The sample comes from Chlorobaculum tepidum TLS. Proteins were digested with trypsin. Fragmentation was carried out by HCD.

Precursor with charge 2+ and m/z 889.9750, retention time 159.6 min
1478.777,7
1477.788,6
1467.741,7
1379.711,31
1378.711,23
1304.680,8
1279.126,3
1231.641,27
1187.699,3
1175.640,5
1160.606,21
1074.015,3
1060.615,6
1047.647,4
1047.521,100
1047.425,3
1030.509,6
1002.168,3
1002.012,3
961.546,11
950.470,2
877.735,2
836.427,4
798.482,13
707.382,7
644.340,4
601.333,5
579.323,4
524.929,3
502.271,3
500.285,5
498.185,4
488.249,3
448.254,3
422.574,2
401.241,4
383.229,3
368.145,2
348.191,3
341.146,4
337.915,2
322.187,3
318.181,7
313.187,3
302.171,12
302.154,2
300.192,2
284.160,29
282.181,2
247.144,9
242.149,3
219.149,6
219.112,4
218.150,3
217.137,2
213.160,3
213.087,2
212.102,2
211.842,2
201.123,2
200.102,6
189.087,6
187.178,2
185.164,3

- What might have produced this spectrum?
  TSIVFALPNEQGSLFR
How sure: confident
Other possibilities: none

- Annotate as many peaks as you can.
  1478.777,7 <?>
1477.788,6 <y13>
1467.741,7 <?>
1379.711,31 <y12 iso1>
1378.711,23 <y12>
1304.680,8 <?>
1279.126,3 <?>
1231.641,27 <y11>
1187.699,3 <?>
1175.640,5 <?>
1160.606,21 <y10>
1074.015,3 <?>
1060.615,6 <?>
1047.647,4 <?>
1047.521,100 <y9>
1047.425,3 <?>
1030.509,6 <?>
1002.168,3 <?>
1002.012,3 <?>
961.546,11 <?>
950.470,2 <y8>
877.735,2 <?>
836.427,4 <y7>
798.482,13 <?>
707.382,7 <y6>
644.340,4 <?>
601.333,5 <b6-H2O>
579.323,4 <y5>
524.929,3 <?>
502.271,3 <?>
500.285,5 <?>
498.185,4 <?>
488.249,3 <?>
448.254,3 <?>
422.574,2 <?>
401.241,4 <b4>
383.229,3 <b4-H2O>
368.145,2 <?>
348.191,3 <int. SLF>
341.146,4 <int. PNE>
337.915,2 <?>
322.187,3 <y2>
318.181,7 <int. VFA>
313.187,3 <?>
302.171,12 <b3>
302.154,2 <?>
300.192,2 <int. SIV>
284.160,29 <b3-H2O>
282.181,2 <int. ALP>
247.144,9 <int. VF>
242.149,3 <?>
219.149,6 <int. VF-CO>
219.112,4 <int. FA>
218.150,3 <?>
217.137,2 <?>
213.160,3 <int. IV>
213.087,2 <?>
212.102,2 <int. PN>
211.842,2 <?>
201.123,2 <int. SI>
200.102,6 <?>
189.087,6 <b2>
187.178,2 <?>
185.164,3 <int. IV-CO>

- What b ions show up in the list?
  b2, b3 and b4.

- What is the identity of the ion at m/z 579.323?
  The m/z 579.323 peak is y5, meaning the last 5 residues (GSLFR), charge 1+.

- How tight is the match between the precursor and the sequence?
  The error is -0.5 ppm relative to the theoretical m/z of 889.9754.